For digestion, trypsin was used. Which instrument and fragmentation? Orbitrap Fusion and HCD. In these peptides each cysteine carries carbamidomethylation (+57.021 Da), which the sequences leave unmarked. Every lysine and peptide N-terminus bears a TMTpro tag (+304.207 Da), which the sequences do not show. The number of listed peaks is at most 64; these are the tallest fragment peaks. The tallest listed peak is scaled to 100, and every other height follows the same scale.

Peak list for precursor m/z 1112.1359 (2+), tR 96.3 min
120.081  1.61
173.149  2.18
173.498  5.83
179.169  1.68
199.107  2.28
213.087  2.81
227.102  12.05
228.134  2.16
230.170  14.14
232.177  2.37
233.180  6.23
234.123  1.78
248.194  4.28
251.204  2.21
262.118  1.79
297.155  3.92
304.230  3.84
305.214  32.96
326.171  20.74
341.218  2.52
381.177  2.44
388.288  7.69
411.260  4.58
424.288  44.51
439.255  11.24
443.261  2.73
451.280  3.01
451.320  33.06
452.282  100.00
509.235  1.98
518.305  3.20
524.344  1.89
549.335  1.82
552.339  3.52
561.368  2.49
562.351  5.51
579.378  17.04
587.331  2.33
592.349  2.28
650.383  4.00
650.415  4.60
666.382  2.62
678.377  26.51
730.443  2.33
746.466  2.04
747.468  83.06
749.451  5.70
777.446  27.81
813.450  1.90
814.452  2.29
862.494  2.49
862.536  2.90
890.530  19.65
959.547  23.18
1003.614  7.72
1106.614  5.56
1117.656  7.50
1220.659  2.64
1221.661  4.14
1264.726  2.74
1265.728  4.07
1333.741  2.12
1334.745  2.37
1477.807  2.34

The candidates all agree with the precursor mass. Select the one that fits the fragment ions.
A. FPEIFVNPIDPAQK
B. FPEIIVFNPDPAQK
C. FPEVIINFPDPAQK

The answer is FPEVIINFPDPAQK, option C.

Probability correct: 99%
Fragment assignments: 120.081: immonium F | 199.107: int PE-28 | 213.087: int PD | 227.102: int PE | 228.134: int IN | 234.123: int NF-28 | 262.118: int NF | 297.155: int PAQ | 305.214: tag ion | 326.171: int PEV | 341.218: int IIN | 381.177: int PDPA | 424.288: a1 | 439.255: int PEVI | 451.320: y1 | 452.282: b1 | 509.235: int PDPAQ | 549.335: b2 | 552.339: int PEVII | 561.368: y2-18 | 562.351: y2-17 | 579.378: y2 | 650.383: a3 | 650.415: y3 | 666.382: int PEVIIN | 678.377: b3 | 730.443: y4-17 | 747.468: y4 | 749.451: a4 | 777.446: b4 | 862.494: y5 | 862.536: a5 | 890.530: b5 | 959.547: y6 | 1003.614: b6 | 1106.614: y7 | 1117.656: b7 | 1220.659: y8 | 1264.726: b8 | 1265.728: b8 M+1 | 1333.741: y9 | 1334.745: y9 M+1